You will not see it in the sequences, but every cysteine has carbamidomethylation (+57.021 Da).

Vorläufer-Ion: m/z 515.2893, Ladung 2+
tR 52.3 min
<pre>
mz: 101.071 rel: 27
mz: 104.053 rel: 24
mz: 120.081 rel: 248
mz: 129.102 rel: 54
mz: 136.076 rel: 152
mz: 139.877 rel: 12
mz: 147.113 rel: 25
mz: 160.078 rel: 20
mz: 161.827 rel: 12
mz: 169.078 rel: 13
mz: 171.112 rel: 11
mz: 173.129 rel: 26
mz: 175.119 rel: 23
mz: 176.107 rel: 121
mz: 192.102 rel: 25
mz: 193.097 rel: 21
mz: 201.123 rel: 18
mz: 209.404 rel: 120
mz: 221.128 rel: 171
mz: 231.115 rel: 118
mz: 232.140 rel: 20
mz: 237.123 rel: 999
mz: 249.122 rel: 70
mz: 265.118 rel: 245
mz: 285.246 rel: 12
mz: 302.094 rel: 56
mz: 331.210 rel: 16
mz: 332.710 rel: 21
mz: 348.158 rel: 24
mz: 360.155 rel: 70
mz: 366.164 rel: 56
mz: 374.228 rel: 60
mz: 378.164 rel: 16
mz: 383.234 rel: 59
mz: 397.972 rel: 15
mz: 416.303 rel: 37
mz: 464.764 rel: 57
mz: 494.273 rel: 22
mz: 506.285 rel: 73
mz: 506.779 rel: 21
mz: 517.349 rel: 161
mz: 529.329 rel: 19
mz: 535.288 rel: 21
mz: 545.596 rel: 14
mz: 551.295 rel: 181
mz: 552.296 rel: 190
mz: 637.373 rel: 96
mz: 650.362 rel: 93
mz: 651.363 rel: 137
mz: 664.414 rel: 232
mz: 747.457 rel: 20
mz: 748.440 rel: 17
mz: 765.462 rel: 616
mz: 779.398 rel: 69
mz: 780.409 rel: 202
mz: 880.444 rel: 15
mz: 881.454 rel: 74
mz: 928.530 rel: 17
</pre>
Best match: TYTFTLRK (prob. 0.99)
Molecular formula: C48H76N12O13 | Mass error: -1.4 ppm | Matched intensity: 60% | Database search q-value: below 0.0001
Identified fragments: 147.113 [y1]; 416.303 [y3]; 517.349 [y4]; 664.414 [y5]; 332.710 [y5^2]; 765.462 [y6]; 383.234 [y6^2]; 928.530 [y7]; 464.764 [y7^2]; 265.118 [b2]; 366.164 [b3]; 129.102 [y1-H2O]; 747.457 [y6-H2O]; 748.440 [y6-NH3]; 374.228 [y6-H2O^2]; 348.158 [b3-H2O]; 237.123 [a2]; 506.285 [prec-H2O^2]; 506.779 [prec-NH3^2]; 120.081 [imm. F]; 136.076 [imm. Y]
Further peaks fit a co-eluting peptide: FTEVGYVGR, 2+, precursor 514.26. Ions: 175.119 [y1]; 232.140 [y2]; 249.122 [b2]; 331.210 [y3]; 378.164 [b3]; 494.273 [y4]; 551.295 [y5]; 650.362 [y6]

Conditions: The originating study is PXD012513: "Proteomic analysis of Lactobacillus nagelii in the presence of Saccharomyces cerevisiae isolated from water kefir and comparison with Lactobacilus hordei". Sample conditions: organism: Liquorilactobacillus hordei; strain: TMW 1.1822; material: whole culture cells; treatment: none (single culture); time: 10 hour; medium: water kefir medium. The protease here was trypsin. Instrument: Q Exactive HF, HCD.